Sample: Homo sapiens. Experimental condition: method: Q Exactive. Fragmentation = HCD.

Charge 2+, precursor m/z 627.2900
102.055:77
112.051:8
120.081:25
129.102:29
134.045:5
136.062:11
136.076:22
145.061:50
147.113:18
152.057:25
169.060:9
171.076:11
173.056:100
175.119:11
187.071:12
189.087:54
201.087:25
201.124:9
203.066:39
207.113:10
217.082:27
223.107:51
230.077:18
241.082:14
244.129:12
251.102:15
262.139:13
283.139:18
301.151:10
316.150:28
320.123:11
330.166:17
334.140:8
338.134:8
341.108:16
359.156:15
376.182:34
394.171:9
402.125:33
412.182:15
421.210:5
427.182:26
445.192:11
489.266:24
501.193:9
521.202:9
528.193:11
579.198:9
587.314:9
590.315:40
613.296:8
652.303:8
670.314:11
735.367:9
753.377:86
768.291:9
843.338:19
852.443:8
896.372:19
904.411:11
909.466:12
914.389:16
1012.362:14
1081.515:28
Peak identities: 147.113 y1 +K, 262.139 y2 +D, 376.182 y3 +N, 489.266 y4 +L, 590.315 y5 +T, 753.377 y6 +Y, 852.443 y7 +V, 909.466 y8 +G, 1081.515 y10 +GD, 173.056 b1 +(carb)-E, 230.077 b2 +G, 402.125 b4 +DG, 501.193 b5 +V, 129.102 y1-H2O, 244.129 y2-H2O, 359.156 y3-NH3, 735.367 y6-H2O, 145.061 a1, 421.210 int(GVYT), 102.055 immonium E, 136.076 immonium Y
Rank 1: (carb)-EGDGVYTLNDK
Certainty: 99%
Mods: carbamylation on the N-terminus
Elemental formula: C52H80N14O22
Theoretical neutral mass: 1252.5572 Da
Mass error: +6.6 ppm
Explained intensity: 48%
Backbone bonds with an ion: 10 of 10
Neutral mass: 1252.565 Da